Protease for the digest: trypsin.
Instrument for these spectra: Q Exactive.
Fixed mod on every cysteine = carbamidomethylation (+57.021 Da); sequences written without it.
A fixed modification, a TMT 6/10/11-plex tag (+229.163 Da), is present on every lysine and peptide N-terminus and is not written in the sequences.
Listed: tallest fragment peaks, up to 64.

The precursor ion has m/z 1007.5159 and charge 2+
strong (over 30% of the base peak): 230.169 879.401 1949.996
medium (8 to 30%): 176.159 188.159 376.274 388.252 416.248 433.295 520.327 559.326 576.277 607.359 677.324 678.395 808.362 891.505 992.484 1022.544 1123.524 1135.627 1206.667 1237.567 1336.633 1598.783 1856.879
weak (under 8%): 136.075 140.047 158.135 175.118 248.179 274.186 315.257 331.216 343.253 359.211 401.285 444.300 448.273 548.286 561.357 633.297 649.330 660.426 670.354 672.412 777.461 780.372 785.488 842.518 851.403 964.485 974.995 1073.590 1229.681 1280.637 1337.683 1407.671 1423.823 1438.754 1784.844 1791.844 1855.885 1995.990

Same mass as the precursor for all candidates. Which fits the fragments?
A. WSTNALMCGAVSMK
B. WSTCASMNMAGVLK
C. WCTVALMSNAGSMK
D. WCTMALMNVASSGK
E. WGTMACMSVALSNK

The peptide is WCTMALMNVASSGK (D). The matched b and y ions number 3 for A, 3 for B, 6 for C, 22 for D and 3 for E.

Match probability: 0.99
Fragment assignments: 376.274 [y1], 433.295 [y2], 520.327 [y3], 607.359 [y4], 678.395 [y5], 777.461 [y6], 891.505 [y7], 1022.544 [y8], 1135.627 [y9], 1206.667 [y10], 1438.754 [y12], 1598.783 [y13], 416.248 [b1], 576.277 [b2], 677.324 [b3], 808.362 [b4], 879.401 [b5], 992.484 [b6], 1123.524 [b7], 1237.567 [b8], 1336.633 [b9], 1407.671 [b10], 388.252 [a1], 548.286 [a2], 649.330 [a3], 780.372 [a4], 851.403 [a5], 964.485 [a6], 230.169 [intact tag]